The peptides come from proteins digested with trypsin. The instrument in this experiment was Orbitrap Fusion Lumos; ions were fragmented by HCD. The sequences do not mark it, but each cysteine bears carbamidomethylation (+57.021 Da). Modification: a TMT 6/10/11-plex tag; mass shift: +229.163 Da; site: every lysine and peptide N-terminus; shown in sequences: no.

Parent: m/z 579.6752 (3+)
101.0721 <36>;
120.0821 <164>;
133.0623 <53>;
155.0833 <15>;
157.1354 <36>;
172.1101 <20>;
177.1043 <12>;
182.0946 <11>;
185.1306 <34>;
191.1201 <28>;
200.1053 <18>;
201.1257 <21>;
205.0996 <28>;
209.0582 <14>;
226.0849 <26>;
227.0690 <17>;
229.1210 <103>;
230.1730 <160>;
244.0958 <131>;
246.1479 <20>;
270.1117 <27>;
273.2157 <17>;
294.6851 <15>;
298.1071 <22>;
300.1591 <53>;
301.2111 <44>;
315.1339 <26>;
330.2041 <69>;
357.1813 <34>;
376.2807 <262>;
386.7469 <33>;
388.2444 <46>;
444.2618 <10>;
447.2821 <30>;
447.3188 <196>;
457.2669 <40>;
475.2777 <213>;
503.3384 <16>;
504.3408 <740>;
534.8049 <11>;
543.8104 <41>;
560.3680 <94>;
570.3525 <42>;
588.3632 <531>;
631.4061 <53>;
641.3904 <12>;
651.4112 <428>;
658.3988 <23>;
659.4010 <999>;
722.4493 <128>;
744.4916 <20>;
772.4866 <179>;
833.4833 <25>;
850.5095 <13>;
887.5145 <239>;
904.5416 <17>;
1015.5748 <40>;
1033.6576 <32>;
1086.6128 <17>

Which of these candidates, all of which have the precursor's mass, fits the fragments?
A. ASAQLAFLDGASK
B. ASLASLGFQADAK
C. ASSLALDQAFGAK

Choose C, ASSLALDQAFGAK.

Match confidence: 0.99
Peaks accounted for: y_1 (376.2807) | y_2 (447.3188) | y_3 (504.3408) | y_4 (651.4112) | y_5 (722.4493) | y_6 (850.5095) | b_1 (301.2111) | b_2 (388.2444) | b_3 (475.2777) | b_4 (588.3632) | b_5 (659.4010) | b_6 (772.4866) | b_7 (887.5145) | b_8 (1015.5748) | b_9 (1086.6128) | y_6-NH3 (833.4833) | b_3-H2O (457.2669) | b_4-H2O (570.3525) | b_5-H2O (641.3904) | a_1 (273.2157) | a_3 (447.2821) | a_4 (560.3680) | a_5 (631.4061) | a_6 (744.4916) | LA-CO internal (157.1354) | QA-CO internal (172.1101) | FG-CO internal (177.1043) | LA internal (185.1306) | QA internal (200.1053) | SL internal (201.1257) | FG internal (205.0996) | LD internal (229.1210) | DQ internal (244.0958) | ALD internal (300.1591) | DQA internal (315.1339) | LDQ internal (357.1813) | imm Q (101.0721) | imm F (120.0821) | tag ion (230.1730)